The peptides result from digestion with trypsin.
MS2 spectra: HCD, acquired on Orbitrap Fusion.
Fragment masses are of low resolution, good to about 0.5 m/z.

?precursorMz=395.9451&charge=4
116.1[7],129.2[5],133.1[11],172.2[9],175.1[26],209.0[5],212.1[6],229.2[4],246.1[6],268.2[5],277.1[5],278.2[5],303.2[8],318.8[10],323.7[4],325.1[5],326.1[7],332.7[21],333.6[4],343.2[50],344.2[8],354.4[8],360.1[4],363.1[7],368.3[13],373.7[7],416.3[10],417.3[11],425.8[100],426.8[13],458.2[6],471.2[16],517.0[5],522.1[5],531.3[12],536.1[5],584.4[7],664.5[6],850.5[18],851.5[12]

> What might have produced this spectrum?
{"HRLEQADIC(cam)DPAR": "very high, 99%"}

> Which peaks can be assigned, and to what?
172.2: y3^2; 175.1: y1; 246.1: y2; 277.1: b2-NH3; 326.1: y3-NH3; 332.7: b5^2; 343.2: y3; 368.3: b6^2; 425.8: b7^2; 458.2: y4; 536.1: b4; 664.5: b5; 850.5: b7; 851.5: b7 M+1